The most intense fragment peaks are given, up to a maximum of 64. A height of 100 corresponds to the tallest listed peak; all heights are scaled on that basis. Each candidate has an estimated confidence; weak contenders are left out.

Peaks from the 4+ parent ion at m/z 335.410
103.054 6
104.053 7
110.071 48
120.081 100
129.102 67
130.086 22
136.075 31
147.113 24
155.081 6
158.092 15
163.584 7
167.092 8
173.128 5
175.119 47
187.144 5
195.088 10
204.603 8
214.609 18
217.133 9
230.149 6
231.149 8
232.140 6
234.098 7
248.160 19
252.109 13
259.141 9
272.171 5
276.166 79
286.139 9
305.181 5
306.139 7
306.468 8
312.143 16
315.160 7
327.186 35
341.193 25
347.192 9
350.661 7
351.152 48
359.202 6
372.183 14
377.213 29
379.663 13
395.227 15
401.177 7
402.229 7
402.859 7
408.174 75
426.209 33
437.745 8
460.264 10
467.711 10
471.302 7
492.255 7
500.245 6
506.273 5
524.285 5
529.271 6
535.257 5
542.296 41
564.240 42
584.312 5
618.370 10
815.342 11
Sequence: GGHYREDFTTR (99%)
Formula: C57H83N19O19; Bond coverage: 7 of 10; Observed mass: 1337.611 Da; Stretches of unproven order: G1-H3, Y4-R5
Ions assigned: 120.081 Imm-F, 276.166 y2, 408.174 b7²⁺, 110.071 Imm-H, 175.119 y1, 564.240 internal-YRED, 136.075 Imm-Y, 377.213 y3, 158.092 y1-NH3, 252.109 b3, 815.342 b7, 195.088 internal-GH, 259.141 y2-NH3, 286.139 b5²⁺, 167.092 internal-GH-CO, 401.177 internal-RED, 350.661 b6²⁺, 234.098 b3-H2O, 359.202 y3-H2O, 506.273 y4-H2O, 524.285 y4, 535.257 y8-H2O²⁺

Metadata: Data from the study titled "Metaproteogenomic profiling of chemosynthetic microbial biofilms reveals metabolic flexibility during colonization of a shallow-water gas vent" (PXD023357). Digestion protease: trypsin.